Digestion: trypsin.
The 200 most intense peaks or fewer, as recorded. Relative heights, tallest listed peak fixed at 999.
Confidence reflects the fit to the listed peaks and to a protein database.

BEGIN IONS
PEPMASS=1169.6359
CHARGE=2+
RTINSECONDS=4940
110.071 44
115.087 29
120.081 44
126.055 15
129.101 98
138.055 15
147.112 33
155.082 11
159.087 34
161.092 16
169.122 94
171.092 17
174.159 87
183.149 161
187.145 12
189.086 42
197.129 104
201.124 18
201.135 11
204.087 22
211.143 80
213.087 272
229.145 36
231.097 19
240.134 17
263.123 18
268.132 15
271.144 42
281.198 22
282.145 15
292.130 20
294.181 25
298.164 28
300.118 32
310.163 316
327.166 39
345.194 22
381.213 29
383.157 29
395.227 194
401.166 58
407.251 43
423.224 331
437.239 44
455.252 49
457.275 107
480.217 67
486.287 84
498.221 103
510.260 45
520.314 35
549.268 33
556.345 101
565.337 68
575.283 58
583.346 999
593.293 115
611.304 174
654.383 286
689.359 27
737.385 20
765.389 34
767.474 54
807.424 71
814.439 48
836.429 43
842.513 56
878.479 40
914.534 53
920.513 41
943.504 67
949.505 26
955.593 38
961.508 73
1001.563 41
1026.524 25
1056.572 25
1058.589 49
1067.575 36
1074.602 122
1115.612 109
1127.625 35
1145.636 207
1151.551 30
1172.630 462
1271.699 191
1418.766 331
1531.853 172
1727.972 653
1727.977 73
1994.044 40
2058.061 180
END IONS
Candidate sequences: {"TSPDPIPVIFVGGGSFIAPPELK": "high"}
Chemical formula: C111H172N24O31
Theoretical neutral mass: 2337.2620 Da
Error: -2.0 ppm
Intensity explained: 65%
Cleavages seen: 16 of 22
Labelled peaks: 120.081 is F immonium, 129.101 is y1-H2O, 147.112 is y1, 161.092 is a2, 183.149 is PI-CO internal, 189.086 is b2, 197.129 is PV internal, 211.143 is PI internal, 213.087 is PD internal, 268.132 is b3-H2O, 292.130 is GSF internal, 300.118 is SPD internal, 383.157 is b4-H2O, 401.166 is b4, 423.224 is PDPI internal, 437.239 is PPEL internal, 486.287 is y4, 498.221 is b5, 556.345 is PVIFV internal, 565.337 is y5-H2O, 583.346 is y5, 593.293 is b6-H2O, 611.304 is b6, 654.383 is y6, 807.424 is b8, 914.534 is y8, 920.513 is b9, 1001.563 is y9, 1058.589 is y10, 1067.575 is b10, 1115.612 is y11, 1172.630 is y12, 1271.699 is y13, 1418.766 is y14, 1531.853 is y15, 1727.972 is y17